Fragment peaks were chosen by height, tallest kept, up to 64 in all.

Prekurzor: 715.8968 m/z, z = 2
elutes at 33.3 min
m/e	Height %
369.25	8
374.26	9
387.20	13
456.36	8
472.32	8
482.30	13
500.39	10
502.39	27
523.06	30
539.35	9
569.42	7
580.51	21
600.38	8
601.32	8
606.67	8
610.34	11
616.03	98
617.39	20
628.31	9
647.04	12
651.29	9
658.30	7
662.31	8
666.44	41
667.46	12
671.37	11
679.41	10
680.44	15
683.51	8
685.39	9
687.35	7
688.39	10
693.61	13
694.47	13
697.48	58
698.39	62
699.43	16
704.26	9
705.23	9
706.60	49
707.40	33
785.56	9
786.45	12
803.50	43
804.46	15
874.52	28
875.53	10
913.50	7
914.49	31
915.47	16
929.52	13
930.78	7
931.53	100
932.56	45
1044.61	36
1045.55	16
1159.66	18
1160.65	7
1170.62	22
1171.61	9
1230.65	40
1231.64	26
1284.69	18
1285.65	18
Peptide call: TVADLGASVDKLNK (very high, 99%)
PTMs: none
Formula: C61H107N17O22
Calculated mass: 1429.7777 Da
Share of listed intensity explained: 68%
Cleavages seen: 11 of 13
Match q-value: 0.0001
Protein match: Uncharacterized protein (CHLRE_06g282900v5, A8J246)
Taxon: Chlamydomonas reinhardtii
Precursor neutral mass: 1429.779 Da
Ions assigned: 374.26 = y3; 502.39 = y4; 617.39 = y5; 803.50 = y7; 874.52 = y8; 931.53 = y9; 1044.61 = y10; 523.06 = y10^2; 1159.66 = y11; 580.51 = y11^2; 1230.65 = y12; 616.03 = y12^2; 387.20 = b4; 500.39 = b5; 628.31 = b7; 929.52 = b10; 1170.62 = b12; 1284.69 = b13; 913.50 = y9-H2O; 914.49 = y9-NH3; 369.25 = b4-H2O; 482.30 = b5-H2O; 539.35 = b6-H2O; 610.34 = b7-H2O; 472.32 = a5; 687.35 = a8; 786.45 = y7-NH3 or a9; 706.60 = prec-H2O^2; 804.46 = y7 isotope; 875.53 = y8 isotope; 915.47 = y9-NH3 isotope; 932.56 = y9 isotope; 1045.55 = y10 isotope; 1160.65 = y11 isotope; 1171.61 = b12 isotope; 1231.64 = y12 isotope; 1285.65 = b13 isotope

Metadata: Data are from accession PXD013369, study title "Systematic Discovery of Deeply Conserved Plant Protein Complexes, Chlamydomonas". This sample is of Chlamydomonas reinhardtii origin. Sample details: run type: fraction series; material: whole cells; fraction: 50. The peptides result from digestion with trypsin. Dissociation method: CID. MS2 resolution: low (0.5 m/z tolerance).